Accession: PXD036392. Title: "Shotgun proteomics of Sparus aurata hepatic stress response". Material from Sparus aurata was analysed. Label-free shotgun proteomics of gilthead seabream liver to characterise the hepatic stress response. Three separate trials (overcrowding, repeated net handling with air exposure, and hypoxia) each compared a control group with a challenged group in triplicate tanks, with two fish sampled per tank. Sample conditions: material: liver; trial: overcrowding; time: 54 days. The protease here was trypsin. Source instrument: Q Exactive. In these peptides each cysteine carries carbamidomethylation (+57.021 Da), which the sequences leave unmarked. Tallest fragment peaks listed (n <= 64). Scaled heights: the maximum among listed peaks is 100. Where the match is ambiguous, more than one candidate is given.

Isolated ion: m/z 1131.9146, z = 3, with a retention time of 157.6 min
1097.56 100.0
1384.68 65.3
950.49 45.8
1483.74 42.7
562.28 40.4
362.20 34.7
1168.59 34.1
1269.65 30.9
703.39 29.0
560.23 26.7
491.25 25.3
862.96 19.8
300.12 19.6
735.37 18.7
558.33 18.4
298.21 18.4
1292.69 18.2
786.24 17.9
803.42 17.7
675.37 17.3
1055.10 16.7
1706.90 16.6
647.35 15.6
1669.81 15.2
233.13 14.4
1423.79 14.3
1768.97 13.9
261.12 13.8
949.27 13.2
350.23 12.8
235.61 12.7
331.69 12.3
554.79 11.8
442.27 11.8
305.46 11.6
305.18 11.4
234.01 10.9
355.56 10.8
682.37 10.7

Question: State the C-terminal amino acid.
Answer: Lysine, written K.

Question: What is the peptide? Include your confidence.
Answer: {"LLAPYPSDPALATLVDSWVDTAFFQLAEGSAK": "99%"}

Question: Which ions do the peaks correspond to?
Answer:
ion	m/z
y(3)+	305.18
y(4)+	362.20
y(5)+	491.25
y(6)+	562.28
y(7)+	675.37
y(8)+	803.42
y(9)+	950.49
y(10)+	1097.56
y(11)+	1168.59
y(12)+	1269.65
y(13)+	1384.68
y(14)+	1483.74
y(15)+	1669.81
b(3)+	298.21
b(5)+	558.33
b(14)+	1423.79
b(13)-H2O+	1292.69
b(17)-H2O+	1706.90
int. PY-CO	233.13
int. PY	261.12
int. PSD	300.12
int. PYPSD	560.23